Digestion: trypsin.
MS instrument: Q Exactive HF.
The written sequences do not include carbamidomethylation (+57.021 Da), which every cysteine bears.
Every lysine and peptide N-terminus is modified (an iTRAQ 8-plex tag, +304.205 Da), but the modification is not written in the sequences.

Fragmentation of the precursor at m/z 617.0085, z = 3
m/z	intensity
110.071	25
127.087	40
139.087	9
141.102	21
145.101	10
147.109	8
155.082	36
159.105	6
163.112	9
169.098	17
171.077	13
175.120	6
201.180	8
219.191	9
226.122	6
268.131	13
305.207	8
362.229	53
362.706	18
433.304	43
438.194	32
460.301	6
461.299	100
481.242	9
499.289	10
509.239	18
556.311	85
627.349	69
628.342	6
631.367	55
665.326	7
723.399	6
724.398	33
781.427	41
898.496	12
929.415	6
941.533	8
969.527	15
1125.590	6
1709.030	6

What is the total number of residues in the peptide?
Residue count: 18.

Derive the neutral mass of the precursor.
In daltons, 1848.004, from (m/z − 1.00728) × 3.

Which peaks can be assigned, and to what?
y1 +R = 175.120 | y5 = 499.289 | y6 +G = 556.311 | y7 +A = 627.349 | y8 +P = 724.398 | y8++ = 362.706 | y9 +G = 781.427 | b1 +G = 362.229 | b7 = 898.496 | b8 +A = 969.527 | b10 +VG = 1125.590 | tag ion = 305.207

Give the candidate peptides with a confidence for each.
GEPGPVGAVGPAGAVGPR
Conf.: 0.99
Runners-up: none found